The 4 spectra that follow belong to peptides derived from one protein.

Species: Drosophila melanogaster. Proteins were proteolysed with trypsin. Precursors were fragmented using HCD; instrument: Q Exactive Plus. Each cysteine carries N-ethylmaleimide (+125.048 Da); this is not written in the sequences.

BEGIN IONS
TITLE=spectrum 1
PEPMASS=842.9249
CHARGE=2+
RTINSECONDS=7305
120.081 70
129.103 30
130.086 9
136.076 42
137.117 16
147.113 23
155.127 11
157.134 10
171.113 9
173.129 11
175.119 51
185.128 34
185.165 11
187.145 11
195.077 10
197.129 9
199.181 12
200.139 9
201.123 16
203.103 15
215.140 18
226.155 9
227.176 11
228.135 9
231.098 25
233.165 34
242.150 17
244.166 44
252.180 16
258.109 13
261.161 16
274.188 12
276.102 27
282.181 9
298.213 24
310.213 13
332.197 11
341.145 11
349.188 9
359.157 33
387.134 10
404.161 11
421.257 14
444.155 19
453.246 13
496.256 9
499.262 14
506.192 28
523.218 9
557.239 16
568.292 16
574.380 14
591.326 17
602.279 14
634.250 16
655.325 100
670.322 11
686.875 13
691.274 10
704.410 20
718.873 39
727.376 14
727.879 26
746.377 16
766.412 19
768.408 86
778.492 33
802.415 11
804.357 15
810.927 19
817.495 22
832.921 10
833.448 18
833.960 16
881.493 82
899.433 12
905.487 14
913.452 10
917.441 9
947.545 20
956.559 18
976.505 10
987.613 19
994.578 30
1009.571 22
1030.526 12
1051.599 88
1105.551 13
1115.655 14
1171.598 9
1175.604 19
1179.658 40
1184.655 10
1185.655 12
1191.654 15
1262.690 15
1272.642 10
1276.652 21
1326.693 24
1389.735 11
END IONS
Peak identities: Imm-F (120.081), internal GL (171.113), internal LS-CO (173.129), y1 (175.119), internal LL-CO (199.181), internal LS (201.123), a2 (203.103), internal LL (227.176), b2 (231.098), internal EQ (258.109), y2 (274.188), internal QM[Oxidation] (276.102), b3-H2O (341.145), b3 (359.157), internal QM[Oxidation]Q (404.161), y3 (421.257), b4 (506.192), y4 (568.292), y5-CH4SO (591.326), b5 (634.250), y5 (655.325), b6 (691.274), y6-CH4SO (704.410), y12-H2O^2 (718.873), y12^2 (727.879), y6 (768.408), b7 (804.357), parent-CH4SO^2 (810.927), y7-CH4SO (817.495), y7 (881.493), b8-H2O (899.433), b8 (917.441), y8 (994.578), b9 (1030.526), y9 (1051.599), y10-CH4SO (1115.655), y10 (1179.658), y11-CH4SO (1262.690), y11 (1326.693)
Call: TEQM[Oxidation]QGLLLSM[Oxidation]FVR [99%]

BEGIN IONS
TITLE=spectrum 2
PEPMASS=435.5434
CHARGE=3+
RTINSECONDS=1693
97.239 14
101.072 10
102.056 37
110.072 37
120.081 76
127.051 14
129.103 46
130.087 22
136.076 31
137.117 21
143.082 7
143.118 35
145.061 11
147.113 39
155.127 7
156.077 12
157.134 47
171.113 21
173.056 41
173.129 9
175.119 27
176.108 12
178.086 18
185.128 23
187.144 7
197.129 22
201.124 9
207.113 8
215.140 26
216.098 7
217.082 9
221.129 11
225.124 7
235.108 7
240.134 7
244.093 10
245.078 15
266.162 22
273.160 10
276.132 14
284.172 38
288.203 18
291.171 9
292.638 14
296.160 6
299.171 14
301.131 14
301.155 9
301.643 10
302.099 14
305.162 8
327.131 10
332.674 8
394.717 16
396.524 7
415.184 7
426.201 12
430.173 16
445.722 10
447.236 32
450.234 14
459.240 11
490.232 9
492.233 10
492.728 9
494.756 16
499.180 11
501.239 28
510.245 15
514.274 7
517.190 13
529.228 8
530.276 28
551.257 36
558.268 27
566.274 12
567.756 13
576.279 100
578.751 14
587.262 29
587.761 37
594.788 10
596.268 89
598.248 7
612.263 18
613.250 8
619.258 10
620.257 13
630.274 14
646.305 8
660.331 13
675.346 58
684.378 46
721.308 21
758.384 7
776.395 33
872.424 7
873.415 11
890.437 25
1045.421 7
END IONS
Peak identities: Imm-E (102.056), Imm-H (110.072), y1-H2O (129.103), y1-NH3 (130.087), Imm-Y (136.076), a2 (143.118), internal GD-CO (145.061), y1 (147.113), b2 (171.113), internal GD (173.056), internal TV-CO (173.129), internal TV (201.124), internal NT (216.098), internal DE-CO (217.082), internal EN (244.093), internal DE (245.078), y2-H2O (266.162), y2 (284.172), internal YH (301.131), internal GDE (302.099), b4 (415.184), internal EYH (430.173), y7^2 (445.722), y3 (447.236), y8-H2O^2 (501.239), y8^2 (510.245), b5 (529.228), y4-H2O (558.268), y9^2 (567.756), y4 (576.279), y10-H2O^2 (587.262), y10-NH3^2 (587.761), y10^2 (596.268), b6-H2O (612.263), b6-NH3 (613.250), b6 (630.274), y5 (675.346), y6-H2O (758.384), y6 (776.395), y7-H2O (872.424), y7-NH3 (873.415), y7 (890.437)
Call: IGDENTVEYHK [99%]

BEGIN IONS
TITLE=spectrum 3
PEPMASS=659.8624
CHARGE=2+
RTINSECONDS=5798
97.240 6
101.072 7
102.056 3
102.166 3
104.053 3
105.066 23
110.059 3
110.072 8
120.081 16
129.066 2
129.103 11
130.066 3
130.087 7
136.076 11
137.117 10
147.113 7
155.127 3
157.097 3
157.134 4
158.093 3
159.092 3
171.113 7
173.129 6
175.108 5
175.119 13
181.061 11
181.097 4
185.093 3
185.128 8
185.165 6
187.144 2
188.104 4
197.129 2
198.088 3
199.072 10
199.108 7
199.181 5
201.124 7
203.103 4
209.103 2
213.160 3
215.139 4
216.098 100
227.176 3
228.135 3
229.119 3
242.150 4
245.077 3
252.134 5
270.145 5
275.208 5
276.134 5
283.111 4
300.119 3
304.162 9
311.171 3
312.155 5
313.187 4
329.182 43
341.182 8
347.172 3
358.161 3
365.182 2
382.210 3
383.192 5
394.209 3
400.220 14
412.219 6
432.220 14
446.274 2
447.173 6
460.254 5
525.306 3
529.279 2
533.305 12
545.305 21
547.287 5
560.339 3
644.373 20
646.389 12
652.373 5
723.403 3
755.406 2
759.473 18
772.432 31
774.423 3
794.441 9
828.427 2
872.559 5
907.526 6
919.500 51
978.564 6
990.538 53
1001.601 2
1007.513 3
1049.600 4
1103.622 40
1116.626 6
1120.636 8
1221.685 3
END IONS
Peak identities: Imm-Q (101.072), Imm-E (102.056), Imm-F (120.081), internal LA-CO (157.134), y1-NH3 (158.093), y1 (175.119), internal LA (185.128), internal VL-CO (185.165), a2 (188.104), b2-H2O (198.088), b2-NH3 (199.072), internal VL (213.160), b2 (216.098), internal QV (228.135), internal QL (242.150), internal FQ (276.134), y2 (304.162), b3-H2O (311.171), b3-NH3 (312.155), internal QLA (313.187), b3 (329.182), internal AFQ (347.172), b4-H2O (382.210), b4-NH3 (383.192), b4 (400.220), y3 (432.220), y7^2 (460.254), b5-H2O (529.279), y4 (545.305), b5 (547.287), y5 (644.373), y6-NH3 (755.406), y6 (772.432), y7 (919.500), y8 (990.538), y9 (1103.622)
Call: SQLAFQVLQER [99%]

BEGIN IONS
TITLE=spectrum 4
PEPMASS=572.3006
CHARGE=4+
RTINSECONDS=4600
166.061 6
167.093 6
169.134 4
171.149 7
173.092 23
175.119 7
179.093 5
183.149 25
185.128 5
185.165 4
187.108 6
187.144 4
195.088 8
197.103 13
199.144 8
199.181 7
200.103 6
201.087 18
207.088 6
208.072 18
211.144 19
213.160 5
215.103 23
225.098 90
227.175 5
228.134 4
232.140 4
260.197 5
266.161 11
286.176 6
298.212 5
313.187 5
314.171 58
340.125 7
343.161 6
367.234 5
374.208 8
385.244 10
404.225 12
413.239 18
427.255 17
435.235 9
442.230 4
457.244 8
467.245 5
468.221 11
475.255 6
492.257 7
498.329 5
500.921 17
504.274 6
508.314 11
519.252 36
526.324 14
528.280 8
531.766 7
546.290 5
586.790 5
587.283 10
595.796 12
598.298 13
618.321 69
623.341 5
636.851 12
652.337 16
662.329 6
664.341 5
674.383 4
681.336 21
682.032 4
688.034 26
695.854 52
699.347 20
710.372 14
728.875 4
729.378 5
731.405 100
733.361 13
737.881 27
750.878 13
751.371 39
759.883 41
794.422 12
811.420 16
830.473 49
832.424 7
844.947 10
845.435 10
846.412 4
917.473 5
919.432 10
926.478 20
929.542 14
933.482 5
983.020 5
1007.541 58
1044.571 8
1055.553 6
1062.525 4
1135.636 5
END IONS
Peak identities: a2 (197.103), b2-H2O (207.088), b2 (225.098), y2 (260.197), internal SDH (340.125), internal PLY (374.208), b4 (435.235), internal SDHK (468.221), internal PLYT (475.255), y13^3 (492.257), y9^2 (504.274), y4 (508.314), b5 (598.298), y5 (623.341), y11^2 (636.851), b6-H2O (681.336), y18^3 (688.034), b6 (699.347), y6 (710.372), y13-H2O^2 (728.875), b13-H2O^2 (729.378), y13^2 (737.881), y14^2 (794.422), y7 (811.420), b15^2 (832.424), y15^2 (844.947), y16-H2O^2 (917.473), y16^2 (926.478), y17^2 (983.020), y9 (1007.541), y10 (1135.636)
Call: SHPLYTISDHKPVTSDFTIK [99%]
Apparently also in the isolation window: VDVVLVDTAGR [z=2] - y1 (175.119), b2 (215.103), y2 (232.140), b3 (314.171), y4 (404.225), b4 (413.239), y5 (519.252), b5 (526.324), y6 (618.321), y7 (731.405), y8 (830.473), y9 (929.542), y10 (1044.571)

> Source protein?
Uncharacterized protein, isoform C (Dmel\CG9784, M9PHS8).

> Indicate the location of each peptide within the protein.
TEQMQGLLLSMFVR (118-131), SQLAFQVLQER (260-270), SHPLYTISDHKPVTSDFTIK (323-342), IGDENTVEYHK (362-372).

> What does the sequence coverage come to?
Sequence coverage: 56/519 residues, 11%.